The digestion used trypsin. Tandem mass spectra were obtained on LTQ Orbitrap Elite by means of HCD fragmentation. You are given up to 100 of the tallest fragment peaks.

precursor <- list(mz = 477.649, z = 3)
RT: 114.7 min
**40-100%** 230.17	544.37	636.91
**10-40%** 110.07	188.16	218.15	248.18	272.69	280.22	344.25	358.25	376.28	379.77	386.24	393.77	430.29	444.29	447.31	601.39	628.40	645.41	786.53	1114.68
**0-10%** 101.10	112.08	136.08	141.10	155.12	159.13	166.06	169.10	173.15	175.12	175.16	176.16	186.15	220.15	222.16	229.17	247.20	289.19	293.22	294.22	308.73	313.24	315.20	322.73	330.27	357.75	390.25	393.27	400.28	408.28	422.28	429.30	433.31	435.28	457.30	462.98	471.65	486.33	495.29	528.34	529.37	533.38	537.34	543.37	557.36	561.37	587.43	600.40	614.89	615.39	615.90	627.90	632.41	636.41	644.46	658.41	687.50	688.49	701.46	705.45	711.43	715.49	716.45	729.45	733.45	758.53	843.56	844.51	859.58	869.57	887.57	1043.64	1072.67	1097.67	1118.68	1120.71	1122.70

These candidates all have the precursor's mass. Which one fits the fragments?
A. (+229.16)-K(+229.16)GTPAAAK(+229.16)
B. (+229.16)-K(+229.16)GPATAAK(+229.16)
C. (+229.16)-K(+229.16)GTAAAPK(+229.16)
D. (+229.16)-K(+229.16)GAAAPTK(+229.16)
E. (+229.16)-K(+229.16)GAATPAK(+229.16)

Select E ((+229.16)-K(+229.16)GAATPAK(+229.16)).

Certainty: 0.99
Assigned peaks:
mz,ion
230.17,tag ion
272.69,y3²⁺
294.22,b1²⁺
322.73,b2²⁺
358.25,b3²⁺
376.28,y1
393.77,b4²⁺
429.30,y2-H2O
435.28,b5-H2O²⁺
444.29,b5²⁺
447.31,y2
471.65,precursor-H2O³⁺
528.34,b7²⁺
544.37,y3
587.43,b1
644.46,b2
645.41,y4
687.50,a3
715.49,b3
716.45,y5
758.53,a4
786.53,b4
844.51,y7
859.58,a5
869.57,b5-H2O
887.57,b5